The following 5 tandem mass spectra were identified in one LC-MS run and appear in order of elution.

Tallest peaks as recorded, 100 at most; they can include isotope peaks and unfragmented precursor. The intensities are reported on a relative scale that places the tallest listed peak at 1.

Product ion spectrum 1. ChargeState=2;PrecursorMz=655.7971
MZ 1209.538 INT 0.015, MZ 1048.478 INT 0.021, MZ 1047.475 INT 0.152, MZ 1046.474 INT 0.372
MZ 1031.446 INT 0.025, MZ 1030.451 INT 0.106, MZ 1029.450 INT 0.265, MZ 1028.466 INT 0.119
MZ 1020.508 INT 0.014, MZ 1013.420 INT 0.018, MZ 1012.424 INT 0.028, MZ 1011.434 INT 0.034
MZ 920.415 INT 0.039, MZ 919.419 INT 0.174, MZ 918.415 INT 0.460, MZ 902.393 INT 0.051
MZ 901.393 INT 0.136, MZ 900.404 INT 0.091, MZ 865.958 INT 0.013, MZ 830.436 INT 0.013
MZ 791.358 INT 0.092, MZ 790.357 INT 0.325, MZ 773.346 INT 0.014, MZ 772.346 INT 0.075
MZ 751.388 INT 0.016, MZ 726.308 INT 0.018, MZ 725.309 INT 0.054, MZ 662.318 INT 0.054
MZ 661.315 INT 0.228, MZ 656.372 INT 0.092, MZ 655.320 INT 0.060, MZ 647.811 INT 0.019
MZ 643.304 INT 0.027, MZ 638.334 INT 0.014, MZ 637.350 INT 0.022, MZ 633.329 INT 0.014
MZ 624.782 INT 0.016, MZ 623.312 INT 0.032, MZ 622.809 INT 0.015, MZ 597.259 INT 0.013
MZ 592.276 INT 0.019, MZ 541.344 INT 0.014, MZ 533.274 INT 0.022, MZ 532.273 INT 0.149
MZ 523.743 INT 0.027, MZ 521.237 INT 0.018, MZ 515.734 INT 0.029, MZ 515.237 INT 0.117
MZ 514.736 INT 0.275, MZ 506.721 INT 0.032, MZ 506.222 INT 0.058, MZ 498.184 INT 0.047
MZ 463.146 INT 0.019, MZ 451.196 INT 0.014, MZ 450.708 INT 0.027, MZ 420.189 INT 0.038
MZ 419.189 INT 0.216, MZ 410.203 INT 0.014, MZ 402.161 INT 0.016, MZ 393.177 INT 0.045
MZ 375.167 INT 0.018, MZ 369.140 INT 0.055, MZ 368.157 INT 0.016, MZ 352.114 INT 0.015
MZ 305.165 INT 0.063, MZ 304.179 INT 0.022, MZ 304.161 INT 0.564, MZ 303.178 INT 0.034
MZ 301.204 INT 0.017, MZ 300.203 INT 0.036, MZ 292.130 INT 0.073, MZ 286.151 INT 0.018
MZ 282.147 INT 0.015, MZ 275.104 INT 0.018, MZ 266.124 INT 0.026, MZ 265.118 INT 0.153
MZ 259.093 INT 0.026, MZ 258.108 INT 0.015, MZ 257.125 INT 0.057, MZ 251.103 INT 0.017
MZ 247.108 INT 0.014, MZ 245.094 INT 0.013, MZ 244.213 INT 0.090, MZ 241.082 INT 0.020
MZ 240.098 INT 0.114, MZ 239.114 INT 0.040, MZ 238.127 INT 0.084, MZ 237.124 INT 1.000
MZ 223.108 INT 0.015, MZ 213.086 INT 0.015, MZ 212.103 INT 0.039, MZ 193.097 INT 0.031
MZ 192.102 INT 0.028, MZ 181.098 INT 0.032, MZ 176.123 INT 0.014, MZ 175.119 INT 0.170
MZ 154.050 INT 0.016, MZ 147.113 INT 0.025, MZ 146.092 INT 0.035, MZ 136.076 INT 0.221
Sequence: TYQQEEIDER, probability 0.99
Source protein: Phosphoglucomutase/phosphomannomutase family protein (EHI_084950, C4M1K5); Precursor neutral mass: 1309.580 Da; Order not shown by the fragments: none
Explained peaks: 136.076 Imm-Y, 175.119 y1, 176.123 y1 iso1, 237.124 a2, 238.127 a2 iso1, 240.098 int(QE-H2O), 241.082 int(EE-H2O), 247.108 b2-H2O, 257.125 int(QQ), 258.108 int(QE), 259.093 int(EE), 265.118 b2, 266.124 b2 iso1, 286.151 y2-H2O, 292.130 int(YQ), 304.161 y2, 305.165 y2 iso1, 375.167 b3-H2O, 393.177 b3, 402.161 y3-NH3, 419.189 y3, 420.189 int(YQQ), 450.708 y7-H2O++, 451.196 y7-NH3++, 514.736 y8-H2O++, 515.237 y8-H2O++ iso1, 515.734 y8-H2O++ iso2, 521.237 b4, 523.743 y8++, 532.273 y4, 533.274 y4 iso1, 643.304 y5-H2O, 661.315 y5, 662.318 y5 iso1, 772.346 y6-H2O, 773.346 y6-H2O iso1, 790.357 y6, 791.358 y6 iso1, 900.404 y7-H2O, 901.393 y7-NH3, 902.393 y7-NH3 iso1, 918.415 y7, 919.419 y7 iso1, 920.415 y7 iso2, 1028.466 y8-H2O, 1029.450 y8-NH3, 1030.451 y8-NH3 iso1, 1031.446 y8-NH3 iso2, 1046.474 y8, 1047.475 y8 iso1, 1048.478 y8 iso2, 1209.538 y9

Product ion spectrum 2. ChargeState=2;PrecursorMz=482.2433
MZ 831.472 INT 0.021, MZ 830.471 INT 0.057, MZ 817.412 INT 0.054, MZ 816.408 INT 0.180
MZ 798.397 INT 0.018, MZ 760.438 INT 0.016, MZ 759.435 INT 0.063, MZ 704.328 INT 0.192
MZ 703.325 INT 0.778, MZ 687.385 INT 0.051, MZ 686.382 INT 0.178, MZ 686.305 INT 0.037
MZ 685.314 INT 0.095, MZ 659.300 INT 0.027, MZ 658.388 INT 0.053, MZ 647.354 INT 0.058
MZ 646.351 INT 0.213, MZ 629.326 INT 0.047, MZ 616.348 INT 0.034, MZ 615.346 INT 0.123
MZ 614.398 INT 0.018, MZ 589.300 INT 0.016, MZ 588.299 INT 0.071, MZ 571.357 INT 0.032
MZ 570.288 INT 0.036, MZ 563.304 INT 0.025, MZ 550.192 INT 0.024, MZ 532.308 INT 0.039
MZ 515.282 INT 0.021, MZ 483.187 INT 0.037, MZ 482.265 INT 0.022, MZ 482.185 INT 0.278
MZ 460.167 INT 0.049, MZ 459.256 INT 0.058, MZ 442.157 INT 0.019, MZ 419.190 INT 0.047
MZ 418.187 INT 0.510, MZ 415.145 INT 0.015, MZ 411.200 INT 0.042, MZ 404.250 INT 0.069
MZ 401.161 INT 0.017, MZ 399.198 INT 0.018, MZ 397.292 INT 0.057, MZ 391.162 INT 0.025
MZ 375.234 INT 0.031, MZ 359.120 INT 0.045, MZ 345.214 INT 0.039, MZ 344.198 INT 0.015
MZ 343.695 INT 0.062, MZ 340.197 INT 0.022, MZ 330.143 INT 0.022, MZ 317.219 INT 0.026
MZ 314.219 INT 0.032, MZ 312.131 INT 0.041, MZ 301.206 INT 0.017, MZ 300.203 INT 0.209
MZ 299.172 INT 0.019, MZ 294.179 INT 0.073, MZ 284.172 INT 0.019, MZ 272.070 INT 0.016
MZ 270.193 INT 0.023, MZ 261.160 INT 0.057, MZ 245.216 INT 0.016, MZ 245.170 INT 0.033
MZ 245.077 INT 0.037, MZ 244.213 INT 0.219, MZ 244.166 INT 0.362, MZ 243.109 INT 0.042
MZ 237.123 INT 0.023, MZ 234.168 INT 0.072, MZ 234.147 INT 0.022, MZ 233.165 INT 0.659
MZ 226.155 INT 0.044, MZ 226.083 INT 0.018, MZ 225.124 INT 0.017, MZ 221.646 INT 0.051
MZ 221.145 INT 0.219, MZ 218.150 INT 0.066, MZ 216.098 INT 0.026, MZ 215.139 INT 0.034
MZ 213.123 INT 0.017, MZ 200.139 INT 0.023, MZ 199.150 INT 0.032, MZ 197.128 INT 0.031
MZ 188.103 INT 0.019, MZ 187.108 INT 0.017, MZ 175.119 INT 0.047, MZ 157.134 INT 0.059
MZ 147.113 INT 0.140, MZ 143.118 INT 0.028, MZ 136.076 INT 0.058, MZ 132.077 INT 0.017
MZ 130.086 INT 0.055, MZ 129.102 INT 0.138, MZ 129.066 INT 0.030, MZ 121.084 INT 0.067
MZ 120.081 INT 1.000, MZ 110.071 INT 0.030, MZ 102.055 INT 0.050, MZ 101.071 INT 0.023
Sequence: FIDENTPK, probability 0.99
Source protein: Uncharacterized protein (EHI_035430, C4LXX4); Precursor neutral mass: 962.472 Da; Order not shown by the fragments: none
Explained peaks: 102.055 Imm-E, 120.081 Imm-F, 121.084 Imm-F iso1, 129.102 y1-H2O, 130.086 y1-NH3, 147.113 y1, 188.103 int(NT-CO), 216.098 int(NT), 226.155 y2-H2O, 233.165 a2, 234.168 a2 iso1, 244.166 y2, 245.077 int(DE), 245.170 y2 iso1, 261.160 b2, 345.214 y3, 359.120 int(DEN), 459.256 y4, 460.167 int(DENT), 570.288 y5-H2O, 588.299 y5, 589.300 y5 iso1, 685.314 y6-H2O, 686.305 y6-NH3, 703.325 y6, 704.328 y6 iso1, 798.397 y7-H2O, 816.408 y7, 817.412 y7 iso1

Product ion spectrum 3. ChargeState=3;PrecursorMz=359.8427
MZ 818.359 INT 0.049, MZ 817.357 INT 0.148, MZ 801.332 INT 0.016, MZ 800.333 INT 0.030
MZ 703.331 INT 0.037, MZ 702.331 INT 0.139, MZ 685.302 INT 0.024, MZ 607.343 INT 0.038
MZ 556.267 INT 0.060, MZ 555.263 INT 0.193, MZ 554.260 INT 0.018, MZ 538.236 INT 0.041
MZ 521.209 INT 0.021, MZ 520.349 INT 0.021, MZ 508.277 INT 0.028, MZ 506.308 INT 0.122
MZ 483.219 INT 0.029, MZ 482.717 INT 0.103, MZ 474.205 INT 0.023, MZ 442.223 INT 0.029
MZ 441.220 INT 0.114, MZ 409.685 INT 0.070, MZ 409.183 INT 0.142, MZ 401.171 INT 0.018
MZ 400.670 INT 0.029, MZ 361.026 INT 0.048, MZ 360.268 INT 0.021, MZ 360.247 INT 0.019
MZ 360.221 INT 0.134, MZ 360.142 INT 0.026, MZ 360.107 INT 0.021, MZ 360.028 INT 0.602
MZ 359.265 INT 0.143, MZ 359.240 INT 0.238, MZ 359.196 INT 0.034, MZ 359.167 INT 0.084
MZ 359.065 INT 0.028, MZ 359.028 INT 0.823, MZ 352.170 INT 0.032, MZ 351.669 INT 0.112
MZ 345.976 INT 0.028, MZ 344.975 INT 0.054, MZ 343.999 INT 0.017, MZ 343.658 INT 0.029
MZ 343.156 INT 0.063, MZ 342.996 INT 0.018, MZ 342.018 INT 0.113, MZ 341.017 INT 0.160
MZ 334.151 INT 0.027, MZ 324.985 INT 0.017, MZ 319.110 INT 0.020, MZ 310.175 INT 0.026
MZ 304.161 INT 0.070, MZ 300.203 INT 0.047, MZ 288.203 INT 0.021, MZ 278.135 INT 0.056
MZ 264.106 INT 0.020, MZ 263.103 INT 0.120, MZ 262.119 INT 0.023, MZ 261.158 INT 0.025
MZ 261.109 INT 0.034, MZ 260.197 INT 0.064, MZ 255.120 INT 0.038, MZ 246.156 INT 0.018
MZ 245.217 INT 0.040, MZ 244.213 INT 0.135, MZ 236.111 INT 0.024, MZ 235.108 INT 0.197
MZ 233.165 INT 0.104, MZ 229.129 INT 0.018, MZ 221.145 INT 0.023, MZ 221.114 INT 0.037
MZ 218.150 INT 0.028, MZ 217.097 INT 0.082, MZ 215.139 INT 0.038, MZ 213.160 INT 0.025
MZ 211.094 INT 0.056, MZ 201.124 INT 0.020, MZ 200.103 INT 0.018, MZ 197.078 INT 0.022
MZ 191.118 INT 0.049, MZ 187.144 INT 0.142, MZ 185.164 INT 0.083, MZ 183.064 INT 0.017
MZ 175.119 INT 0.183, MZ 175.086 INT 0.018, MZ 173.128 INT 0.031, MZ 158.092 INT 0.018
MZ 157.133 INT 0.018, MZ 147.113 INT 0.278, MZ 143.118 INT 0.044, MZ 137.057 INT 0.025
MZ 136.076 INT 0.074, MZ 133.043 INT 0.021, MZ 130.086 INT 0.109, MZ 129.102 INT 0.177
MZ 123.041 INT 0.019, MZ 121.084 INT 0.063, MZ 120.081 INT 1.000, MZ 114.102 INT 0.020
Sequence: LFDFNHER, probability 0.99
Precursor neutral mass: 1076.506 Da; Order not shown by the fragments: none
Explained peaks: 120.081 Imm-F, 121.084 Imm-F iso1, 158.092 y1-NH3, 175.119 y1, 221.114 y3++, 233.165 a2, 235.108 int(FD-CO), 236.111 int(FD-CO) iso1, 261.158 b2, 262.119 int(FN), 263.103 int(FD), 264.106 int(FD) iso1, 278.135 y4++, 304.161 y2, 343.156 y5-NH3++, 343.658 y5-NH3++ iso1, 351.669 y5++, 352.170 y5++ iso1, 400.670 y6-NH3++, 401.171 y6-NH3++ iso1, 409.183 y6++, 409.685 y6++ iso1, 441.220 y3, 442.223 y3 iso1, 474.205 y7-NH3++, 482.717 y7++, 483.219 y7++ iso1, 538.236 y4-NH3, 555.263 y4, 556.267 y4 iso1, 685.302 y5-NH3, 702.331 y5, 703.331 y5 iso1, 800.333 y6-NH3, 801.332 y6-NH3 iso1, 817.357 y6, 818.359 y6 iso1

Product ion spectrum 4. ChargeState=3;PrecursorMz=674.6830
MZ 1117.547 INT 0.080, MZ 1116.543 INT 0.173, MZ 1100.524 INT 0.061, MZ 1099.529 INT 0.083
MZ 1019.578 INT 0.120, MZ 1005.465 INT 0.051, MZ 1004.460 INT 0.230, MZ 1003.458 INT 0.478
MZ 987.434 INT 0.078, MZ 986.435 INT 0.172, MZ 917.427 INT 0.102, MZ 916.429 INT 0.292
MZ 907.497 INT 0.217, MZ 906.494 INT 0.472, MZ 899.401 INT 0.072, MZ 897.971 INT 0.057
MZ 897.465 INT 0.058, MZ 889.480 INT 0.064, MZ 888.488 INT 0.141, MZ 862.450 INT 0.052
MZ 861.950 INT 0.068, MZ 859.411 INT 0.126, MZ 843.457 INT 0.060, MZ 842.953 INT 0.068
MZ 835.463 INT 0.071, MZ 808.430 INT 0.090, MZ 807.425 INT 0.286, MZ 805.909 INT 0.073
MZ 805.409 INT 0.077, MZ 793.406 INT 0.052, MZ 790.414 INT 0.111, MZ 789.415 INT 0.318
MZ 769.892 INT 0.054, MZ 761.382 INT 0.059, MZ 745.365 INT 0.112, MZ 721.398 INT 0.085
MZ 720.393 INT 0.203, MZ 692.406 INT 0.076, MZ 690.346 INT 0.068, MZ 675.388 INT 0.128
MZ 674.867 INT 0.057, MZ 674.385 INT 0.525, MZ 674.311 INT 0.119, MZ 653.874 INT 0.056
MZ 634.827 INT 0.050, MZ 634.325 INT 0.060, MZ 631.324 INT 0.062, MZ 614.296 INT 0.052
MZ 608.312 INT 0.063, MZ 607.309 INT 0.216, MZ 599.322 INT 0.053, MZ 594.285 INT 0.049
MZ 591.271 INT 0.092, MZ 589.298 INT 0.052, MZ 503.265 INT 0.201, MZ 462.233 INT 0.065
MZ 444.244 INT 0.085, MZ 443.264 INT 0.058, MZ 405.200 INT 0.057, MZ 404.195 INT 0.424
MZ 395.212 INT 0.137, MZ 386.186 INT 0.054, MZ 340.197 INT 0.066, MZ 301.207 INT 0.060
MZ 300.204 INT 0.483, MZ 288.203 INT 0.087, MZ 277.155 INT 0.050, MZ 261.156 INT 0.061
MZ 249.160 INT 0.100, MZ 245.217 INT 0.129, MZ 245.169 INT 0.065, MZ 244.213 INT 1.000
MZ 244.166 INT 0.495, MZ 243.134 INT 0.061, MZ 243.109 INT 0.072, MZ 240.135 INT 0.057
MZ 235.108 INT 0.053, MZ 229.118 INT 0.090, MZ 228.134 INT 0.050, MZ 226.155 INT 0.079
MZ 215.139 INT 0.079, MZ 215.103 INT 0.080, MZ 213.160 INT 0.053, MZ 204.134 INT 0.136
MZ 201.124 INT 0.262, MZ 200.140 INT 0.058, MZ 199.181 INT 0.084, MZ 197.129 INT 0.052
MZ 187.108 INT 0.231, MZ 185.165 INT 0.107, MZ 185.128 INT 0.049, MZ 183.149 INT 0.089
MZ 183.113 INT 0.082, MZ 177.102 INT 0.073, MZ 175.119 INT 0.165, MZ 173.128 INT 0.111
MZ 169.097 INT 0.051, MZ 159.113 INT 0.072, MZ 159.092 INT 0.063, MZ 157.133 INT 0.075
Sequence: KSDIYISVLSGNNQVC[+57.0215]PK, probability 0.99
Precursor neutral mass: 2021.027 Da; Order not shown by the fragments: K1-I4, P17-K18
Explained peaks: 159.113 int(SV-CO), 169.097 int(SV-H2O), 173.128 int(IS-CO), 183.113 int(IS-H2O), 185.165 int(VL-CO), 187.108 int(SV), 200.140 int(QV-CO), 201.124 int(IS), 213.160 int(VL), 226.155 y2-H2O, 228.134 int(QV), 229.118 int(DI), 243.109 int(NQ), 244.166 y2, 245.169 y2 iso1, 249.160 int(IY-CO), 277.155 int(IY), 386.186 y3-H2O, 395.212 b7-H2O++, 404.195 y3, 405.200 y3 iso1, 444.244 b4, 503.265 y4, 589.298 b5-H2O, 607.309 b5, 608.312 b5 iso1, 614.296 y5-NH3, 631.324 y5, 720.393 b6, 721.398 b6 iso1, 745.365 y6, 789.415 b7-H2O, 790.414 b7-H2O iso1, 807.425 b7, 808.430 b7 iso1, 859.411 y7, 888.488 b8-H2O, 899.401 y8-NH3, 906.494 b8, 907.497 b8 iso1, 916.429 y8, 917.427 y8 iso1, 986.435 y9-NH3, 987.434 y9-NH3 iso1, 1003.458 y9, 1004.460 y9 iso1, 1005.465 y9 iso2, 1019.578 b9, 1099.529 y10-NH3, 1100.524 y10-NH3 iso1, 1116.543 y10, 1117.547 y10 iso1

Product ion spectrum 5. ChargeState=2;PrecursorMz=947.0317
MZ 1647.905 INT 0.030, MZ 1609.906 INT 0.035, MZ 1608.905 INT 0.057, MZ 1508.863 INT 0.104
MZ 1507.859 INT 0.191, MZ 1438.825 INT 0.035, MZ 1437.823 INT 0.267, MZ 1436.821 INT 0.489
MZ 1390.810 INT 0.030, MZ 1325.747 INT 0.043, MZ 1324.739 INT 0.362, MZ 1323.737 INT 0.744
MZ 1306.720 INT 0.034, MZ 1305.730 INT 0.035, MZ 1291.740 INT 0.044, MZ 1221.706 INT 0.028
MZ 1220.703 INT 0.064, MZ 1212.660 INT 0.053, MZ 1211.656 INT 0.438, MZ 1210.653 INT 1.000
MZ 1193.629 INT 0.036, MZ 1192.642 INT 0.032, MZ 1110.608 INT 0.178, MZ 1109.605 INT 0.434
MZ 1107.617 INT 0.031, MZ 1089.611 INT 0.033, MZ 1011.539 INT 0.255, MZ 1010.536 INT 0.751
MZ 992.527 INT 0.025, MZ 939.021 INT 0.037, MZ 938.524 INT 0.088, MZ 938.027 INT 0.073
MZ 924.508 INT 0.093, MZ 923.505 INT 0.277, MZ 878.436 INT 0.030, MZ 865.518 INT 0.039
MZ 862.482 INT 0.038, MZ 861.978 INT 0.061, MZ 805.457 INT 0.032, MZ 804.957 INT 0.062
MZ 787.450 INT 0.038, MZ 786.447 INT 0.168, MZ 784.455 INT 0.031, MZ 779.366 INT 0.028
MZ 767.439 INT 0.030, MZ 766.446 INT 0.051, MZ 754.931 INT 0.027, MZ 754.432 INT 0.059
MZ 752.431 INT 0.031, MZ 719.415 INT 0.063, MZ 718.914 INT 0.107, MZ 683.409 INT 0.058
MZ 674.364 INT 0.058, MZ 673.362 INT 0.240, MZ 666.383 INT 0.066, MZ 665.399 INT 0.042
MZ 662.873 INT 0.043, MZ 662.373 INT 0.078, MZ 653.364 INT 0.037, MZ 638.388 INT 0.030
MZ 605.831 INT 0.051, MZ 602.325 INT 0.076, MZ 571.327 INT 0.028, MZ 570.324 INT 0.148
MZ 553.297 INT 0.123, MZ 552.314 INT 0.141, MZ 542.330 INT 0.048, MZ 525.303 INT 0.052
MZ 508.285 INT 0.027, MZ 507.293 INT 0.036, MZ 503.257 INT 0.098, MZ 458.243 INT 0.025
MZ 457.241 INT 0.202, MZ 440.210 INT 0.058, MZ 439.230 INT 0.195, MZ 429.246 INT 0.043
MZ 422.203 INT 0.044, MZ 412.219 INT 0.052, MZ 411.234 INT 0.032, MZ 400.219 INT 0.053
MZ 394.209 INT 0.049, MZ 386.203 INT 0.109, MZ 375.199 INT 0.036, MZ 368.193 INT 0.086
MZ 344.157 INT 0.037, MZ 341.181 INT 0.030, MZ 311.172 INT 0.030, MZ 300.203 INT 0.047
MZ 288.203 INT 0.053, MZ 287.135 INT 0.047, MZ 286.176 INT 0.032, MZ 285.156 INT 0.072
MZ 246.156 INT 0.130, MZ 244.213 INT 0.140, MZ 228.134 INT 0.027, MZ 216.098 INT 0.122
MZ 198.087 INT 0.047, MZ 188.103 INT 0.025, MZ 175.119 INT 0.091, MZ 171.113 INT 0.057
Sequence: GLNTALLTVSHIAVQEAR, probability 0.99
Precursor neutral mass: 1892.049 Da; Order not shown by the fragments: G1-L2
Explained peaks: 171.113 b2, 175.119 y1, 188.103 int(NT-CO), 198.087 int(NT-H2O), 216.098 int(NT), 228.134 int(LN), 246.156 y2, 285.156 b3, 286.176 int(TAL), 287.135 int(NTA), 368.193 b4-H2O, 375.199 y3, 386.203 b4, 400.219 int(LNTA), 429.246 a5, 439.230 b5-H2O, 440.210 b5-NH3, 457.241 b5, 458.243 b5 iso1, 503.257 y4, 542.330 a6, 552.314 b6-H2O, 553.297 b6-NH3, 570.324 b6, 571.327 b6 iso1, 602.325 y5, 605.831 y11++, 653.364 y12-H2O++, 662.373 y12++, 662.873 y12++ iso1, 665.399 b7-H2O, 666.383 b7-NH3, 673.362 y6, 674.364 y6 iso1, 683.409 b7, 718.914 y13++, 719.415 y13++ iso1, 754.432 y14++, 754.931 y14++ iso1, 766.446 b8-H2O, 784.455 b8, 786.447 y7, 787.450 y7 iso1, 804.957 y15++, 805.457 y15++ iso1, 861.978 y16++, 862.482 y16++ iso1, 865.518 b9-H2O, 923.505 y8, 924.508 y8 iso1, 938.027 precursor-H2O++, 938.524 precursor-H2O++ iso1, 939.021 precursor-H2O++ iso2, 992.527 y9-H2O, 1010.536 y9, 1011.539 y9 iso1, 1089.611 b11-H2O, 1107.617 b11, 1109.605 y10, 1110.608 y10 iso1, 1192.642 y11-H2O, 1193.629 y11-NH3, 1210.653 y11, 1211.656 y11 iso1, 1212.660 y11 iso2, 1220.703 b12, 1221.706 b12 iso1, 1291.740 b13, 1305.730 y12-H2O, 1323.737 y12, 1324.739 y12 iso1, 1325.747 y12 iso2, 1390.810 b14, 1436.821 y13, 1437.823 y13 iso1, 1438.825 y13 iso2, 1507.859 y14, 1508.863 y14 iso1, 1608.905 y15, 1609.906 y15 iso1, 1647.905 b16

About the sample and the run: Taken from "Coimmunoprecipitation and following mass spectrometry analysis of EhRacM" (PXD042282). Sample species: Entamoeba histolytica HM-1:IMSS. Sample conditions: strain: HM-1:IMSS; material: trophozoites; genotype: empty vector (pEhEx-HA mock); treatment: DSP crosslinking; medium: BIS medium; extract: anti-HA co-immunoprecipitation eluate. The protease here was trypsin. Acquired on Orbitrap Fusion Lumos.